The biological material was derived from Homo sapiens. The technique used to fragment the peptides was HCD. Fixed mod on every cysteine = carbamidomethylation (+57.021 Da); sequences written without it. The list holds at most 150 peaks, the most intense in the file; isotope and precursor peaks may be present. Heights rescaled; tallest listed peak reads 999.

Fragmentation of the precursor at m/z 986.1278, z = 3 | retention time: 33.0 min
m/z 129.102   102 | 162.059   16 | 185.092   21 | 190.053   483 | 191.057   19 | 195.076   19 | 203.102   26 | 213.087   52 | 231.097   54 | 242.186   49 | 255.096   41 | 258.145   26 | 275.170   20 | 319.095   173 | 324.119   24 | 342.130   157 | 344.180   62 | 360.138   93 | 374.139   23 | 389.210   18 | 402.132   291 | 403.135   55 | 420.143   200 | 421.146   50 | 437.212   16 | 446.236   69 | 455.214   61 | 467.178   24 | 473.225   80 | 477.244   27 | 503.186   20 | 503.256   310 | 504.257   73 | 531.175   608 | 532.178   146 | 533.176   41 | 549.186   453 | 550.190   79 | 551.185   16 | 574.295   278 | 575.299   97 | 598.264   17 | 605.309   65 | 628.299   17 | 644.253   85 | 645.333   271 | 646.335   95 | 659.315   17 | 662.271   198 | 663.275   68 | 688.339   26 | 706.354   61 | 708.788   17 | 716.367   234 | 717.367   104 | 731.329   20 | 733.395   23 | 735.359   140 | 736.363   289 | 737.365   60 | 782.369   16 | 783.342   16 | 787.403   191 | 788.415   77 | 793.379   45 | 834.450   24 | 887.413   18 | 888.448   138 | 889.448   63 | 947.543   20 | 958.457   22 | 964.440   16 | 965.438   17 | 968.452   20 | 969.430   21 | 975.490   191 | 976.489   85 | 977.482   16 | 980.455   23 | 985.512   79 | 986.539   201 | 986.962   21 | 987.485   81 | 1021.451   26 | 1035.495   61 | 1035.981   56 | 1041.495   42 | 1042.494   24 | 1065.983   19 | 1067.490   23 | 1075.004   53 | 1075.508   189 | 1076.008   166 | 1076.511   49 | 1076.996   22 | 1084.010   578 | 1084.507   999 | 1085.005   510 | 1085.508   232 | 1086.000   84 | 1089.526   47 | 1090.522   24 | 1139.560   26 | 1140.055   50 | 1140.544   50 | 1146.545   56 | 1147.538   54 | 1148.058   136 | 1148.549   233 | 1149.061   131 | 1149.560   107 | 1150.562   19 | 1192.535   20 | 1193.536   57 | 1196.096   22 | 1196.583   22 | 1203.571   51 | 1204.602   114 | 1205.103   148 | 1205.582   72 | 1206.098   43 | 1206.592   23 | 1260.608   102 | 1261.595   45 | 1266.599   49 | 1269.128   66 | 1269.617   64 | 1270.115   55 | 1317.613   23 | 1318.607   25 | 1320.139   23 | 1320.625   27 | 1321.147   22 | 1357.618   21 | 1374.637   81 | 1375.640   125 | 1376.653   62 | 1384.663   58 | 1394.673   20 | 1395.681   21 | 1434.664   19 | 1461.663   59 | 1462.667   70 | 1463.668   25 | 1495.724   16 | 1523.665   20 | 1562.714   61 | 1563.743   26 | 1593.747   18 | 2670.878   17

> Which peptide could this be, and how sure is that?
1. (ac)-M(ox)ETELKPPGPQQTSGGGGGNSTAAAAGGNQK [firm, 99%]

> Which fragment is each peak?
y2 (275.17) | y3 (389.21) | y4 (446.24) | y5 (503.26) | y6 (574.30) | y7 (645.33) | y8 (716.37) | y9 (787.40) | y10 (888.45) | y11 (975.49) | y12 (1089.53) | y13 (1146.55) | y14 (1203.57) | y15 (1260.61) | y16 (1317.61) | y16 2+ (659.32) | y17 (1374.64) | y18 (1461.66) | y18 2+ (731.33) | y19 (1562.71) | y22 2+ (958.46) | y24 2+ (1035.50) | y25 2+ (1084.01) | y26 2+ (1148.06) | y27 2+ (1204.60) | y28 2+ (1269.13) | b1 (190.05) | b2 (319.10) | b3 (420.14) | b4 (549.19) | b5 (662.27) | b7 (887.41) | b9 (1041.50) | b11 (1266.60) | b12 (1394.67) | b13 (1495.72) | y1-H2O (129.10) | y2-NH3 (258.15) | y7-NH3 (628.30) | y17-NH3 (1357.62) | y25-H2O 2+ (1075.00) | y25-NH3 2+ (1075.51) | y26-NH3 2+ (1139.56) | y27-NH3 2+ (1196.10) | y30-NH3 2+ (1375.64) | b2-CH4SO (255.10) | b3-H2O (402.13) | b4-H2O (531.18) | b5-H2O (644.25) | a1 (162.06) | precursor-NH3 3+ (980.46) | internal ET-CO (203.10) | internal ET-H2O (213.09) | internal ET (231.10) | internal LK (242.19) | internal ETE-H2O (342.13) | internal TEL (344.18) | internal ETE (360.14) | internal ETEL (473.23) | internal PPGPQ (477.24) | b1 M+1 (191.06) | b3-H2O M+1 (403.14) | b3 M+1 (421.15) | y5 M+1 (504.26) | b4-H2O M+1 (532.18) | b4 M+1 (550.19) | y6 M+1 (575.30) | y7 M+1 (646.34) | b5 M+1 (663.28) | y8 M+1 (717.37) | y10 M+1 (889.45) | y11 M+1 (976.49) | b9 M+1 (1042.49) | y25-NH3 2+ M+1 (1076.01) | y25-NH3 2+ M+2 (1076.51) | y25 2+ M+1 (1084.51) | y25 2+ M+2 (1085.01) | y25 2+ M+3 (1085.51) | y12 M+1 (1090.52) | y26-NH3 2+ M+1 (1140.06) | y27 2+ M+1 (1205.10) | y16 M+1 (1318.61) | b12 M+1 (1395.68) | y18 M+1 (1462.67) | y18 M+2 (1463.67)

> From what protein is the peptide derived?
Transcription factor SOX-2 (SOX2, P48431), residues 5 to 35.

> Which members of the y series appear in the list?
y2, y3, y4, y5, y6, y7, y8, y9, y10, y11, y12, y13, y14, y15, y16, y17, y18, y19, y22, y24, y25, y26, y27 and y28.

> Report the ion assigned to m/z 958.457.
m/z 958.457 corresponds to y22 2+, i.e. the last 22 residues (PQQTSGGGGGNSTAAAAGGNQK), charge 2+.